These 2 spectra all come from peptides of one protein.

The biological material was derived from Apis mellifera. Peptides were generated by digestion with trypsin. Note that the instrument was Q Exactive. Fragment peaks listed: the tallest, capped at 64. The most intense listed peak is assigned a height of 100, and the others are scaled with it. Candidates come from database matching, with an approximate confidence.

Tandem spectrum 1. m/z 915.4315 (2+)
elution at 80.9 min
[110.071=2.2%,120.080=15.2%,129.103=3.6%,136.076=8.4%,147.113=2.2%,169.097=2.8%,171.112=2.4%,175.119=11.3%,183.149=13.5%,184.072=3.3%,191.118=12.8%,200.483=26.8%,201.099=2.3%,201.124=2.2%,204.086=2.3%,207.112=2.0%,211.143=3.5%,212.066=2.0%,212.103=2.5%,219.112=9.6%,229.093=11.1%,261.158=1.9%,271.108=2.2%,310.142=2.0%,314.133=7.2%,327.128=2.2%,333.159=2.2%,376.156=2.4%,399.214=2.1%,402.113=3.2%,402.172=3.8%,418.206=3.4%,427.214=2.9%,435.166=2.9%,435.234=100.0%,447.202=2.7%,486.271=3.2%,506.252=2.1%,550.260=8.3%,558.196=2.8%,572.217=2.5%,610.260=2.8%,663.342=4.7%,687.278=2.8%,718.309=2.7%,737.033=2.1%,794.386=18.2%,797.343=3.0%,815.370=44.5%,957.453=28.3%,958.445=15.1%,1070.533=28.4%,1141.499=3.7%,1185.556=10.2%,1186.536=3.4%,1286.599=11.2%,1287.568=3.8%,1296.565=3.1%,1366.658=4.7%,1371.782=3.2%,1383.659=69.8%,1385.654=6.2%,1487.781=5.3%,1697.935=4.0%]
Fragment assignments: 175.119 (y1+ +R), 435.234 (y3+ +PY), 550.260 (y4+ +D), 663.342 (y5+ +L), 794.386 (y6+ +M), 957.453 (y7+ +Y), 1070.533 (y8+ +I), 1185.556 (y9+ +D), 1286.599 (y10+ +T), 1383.659 (y11+ +P), 219.112 (b2+ +AF), 333.159 (b3+ +N), 447.202 (b4+ +N), 418.206 (y3-NH3+), 201.099 (b2-H2O+), 191.118 (a2+), 212.103 (NP internal), 229.093 (NN internal), 314.133 (PTD internal), 120.080 (F immonium), 136.076 (Y immonium)
Hits:
1) AFNNPTDIYMLDPYR 0.99

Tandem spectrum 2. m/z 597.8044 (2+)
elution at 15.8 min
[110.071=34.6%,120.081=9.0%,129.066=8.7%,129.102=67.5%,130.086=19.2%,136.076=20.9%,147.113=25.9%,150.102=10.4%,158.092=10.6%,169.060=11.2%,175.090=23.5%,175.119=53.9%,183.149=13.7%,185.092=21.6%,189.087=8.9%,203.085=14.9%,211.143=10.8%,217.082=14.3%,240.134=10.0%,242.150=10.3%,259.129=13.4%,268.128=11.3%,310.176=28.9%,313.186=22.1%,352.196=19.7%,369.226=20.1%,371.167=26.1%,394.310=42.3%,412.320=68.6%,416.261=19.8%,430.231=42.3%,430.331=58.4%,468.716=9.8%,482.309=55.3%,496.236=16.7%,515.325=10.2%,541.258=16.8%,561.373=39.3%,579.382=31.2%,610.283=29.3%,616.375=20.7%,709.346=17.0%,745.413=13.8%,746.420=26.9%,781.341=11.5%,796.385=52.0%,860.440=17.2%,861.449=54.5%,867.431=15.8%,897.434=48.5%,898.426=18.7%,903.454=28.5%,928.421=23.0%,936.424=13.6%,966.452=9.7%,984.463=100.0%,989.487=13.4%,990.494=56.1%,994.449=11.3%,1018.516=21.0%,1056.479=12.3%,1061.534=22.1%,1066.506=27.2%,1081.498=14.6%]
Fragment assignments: 147.113 (y1+ +K), 310.176 (y2+ +Y), 496.236 (y4+ +GE), 610.283 (y5+ +N), 709.346 (y6+ +V), 796.385 (y7+ +S), 897.434 (y8+ +T), 984.463 (y9+ +S), 1081.498 (y10+ +P), 541.258 (y10++), 211.143 (b2+ +LP), 129.102 (y1-H2O+), 130.086 (y1-NH3+), 966.452 (y9-H2O+), 867.431 (b9-H2O+), 183.149 (a2+), 136.076 (Y immonium)
Hits:
1) LPSTSVNGEYK 0.99

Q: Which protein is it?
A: CD109 antigen (LOC413980, A0A7M7R9K9).